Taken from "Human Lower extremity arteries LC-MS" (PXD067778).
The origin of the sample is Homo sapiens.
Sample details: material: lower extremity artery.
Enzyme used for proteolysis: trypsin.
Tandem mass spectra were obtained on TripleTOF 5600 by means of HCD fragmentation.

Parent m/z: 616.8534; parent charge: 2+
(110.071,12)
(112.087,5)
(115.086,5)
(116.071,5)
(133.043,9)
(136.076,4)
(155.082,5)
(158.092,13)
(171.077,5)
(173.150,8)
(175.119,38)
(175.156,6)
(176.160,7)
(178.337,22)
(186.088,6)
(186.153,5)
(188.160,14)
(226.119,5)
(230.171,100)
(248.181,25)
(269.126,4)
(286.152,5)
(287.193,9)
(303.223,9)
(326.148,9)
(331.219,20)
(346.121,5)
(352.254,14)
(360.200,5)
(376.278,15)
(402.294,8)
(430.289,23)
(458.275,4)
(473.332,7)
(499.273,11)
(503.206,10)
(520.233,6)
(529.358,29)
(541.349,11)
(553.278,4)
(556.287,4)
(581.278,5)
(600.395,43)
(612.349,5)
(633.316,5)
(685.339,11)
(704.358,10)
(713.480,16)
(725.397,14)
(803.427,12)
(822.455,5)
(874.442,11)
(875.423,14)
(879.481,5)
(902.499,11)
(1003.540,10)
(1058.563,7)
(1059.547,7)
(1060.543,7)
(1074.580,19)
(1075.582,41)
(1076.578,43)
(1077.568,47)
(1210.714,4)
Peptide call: [TMT6plex]-TVVALC[Carbamidomethyl]GQR
How sure: near certain
Monoisotopic mass: 1231.6910 Da | Protein: CD151 antigen (CD151, P48509)
Ion assignments: 112.087 immonium R-17; 133.043 immonium C(cam); 158.092 y1-17; 175.119 y1; 230.171 whole tag; 286.152 y2-17; 303.223 a1; 331.219 b1; 346.121 internal C[Carbamidomethyl]GQ; 360.200 y3; 402.294 a2; 430.289 b2; 503.206 y4-17; 520.233 y4; 529.358 b3; 600.395 b4; 633.316 y5; 704.358 y6; 713.480 b5; 803.427 y7; 902.499 y8